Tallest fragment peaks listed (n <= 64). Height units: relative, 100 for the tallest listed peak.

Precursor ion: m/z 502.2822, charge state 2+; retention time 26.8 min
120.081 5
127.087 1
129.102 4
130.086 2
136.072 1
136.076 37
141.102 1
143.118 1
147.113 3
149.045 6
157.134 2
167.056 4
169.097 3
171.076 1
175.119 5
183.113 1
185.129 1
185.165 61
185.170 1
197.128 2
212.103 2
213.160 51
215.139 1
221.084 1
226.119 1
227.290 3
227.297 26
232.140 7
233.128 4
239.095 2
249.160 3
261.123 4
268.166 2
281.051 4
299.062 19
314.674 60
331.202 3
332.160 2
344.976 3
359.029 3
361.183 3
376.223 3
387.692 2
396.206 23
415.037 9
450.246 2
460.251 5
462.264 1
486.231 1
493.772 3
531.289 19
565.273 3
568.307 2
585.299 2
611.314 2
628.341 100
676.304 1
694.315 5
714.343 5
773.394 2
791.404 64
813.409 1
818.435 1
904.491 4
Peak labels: 175.12 [y1], 232.14 [y2], 361.18 [y3], 460.25 [y4], 531.29 [y5], 628.34 [y6], 314.67 [y6^2], 791.40 [y7], 396.21 [y7^2], 904.49 [y8], 213.16 [b2], 376.22 [b3], 611.31 [y6-17], 773.39 [y7-18], 387.69 [y7-17^2], 185.17 [a2], 493.77 [precursor-17^2], 141.10 [PA-28 internal], 169.10 [PA internal], 233.13 [YP-28 internal], 261.12 [YP internal], 268.17 [PAV internal], 332.16 [YPA internal], 136.08 [immonium Y]
Peptide call: VIYPAVEGR (99%)
Modifications: none
Calculated mass: 1002.5498 Da
Mass error: +0.0 ppm
Share of listed intensity explained: 77%
Bonds covered: 8 of 8
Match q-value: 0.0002
Protein match: 5'-nucleotidase (NT5E, P21589)
Protein positions: 537-545
Order taken from the database: none

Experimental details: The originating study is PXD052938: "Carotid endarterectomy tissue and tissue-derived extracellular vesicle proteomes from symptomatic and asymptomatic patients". Taxon: Homo sapiens. Protease used: trypsin. Peptides were fragmented with HCD and the spectra were recorded on Orbitrap Exploris 480.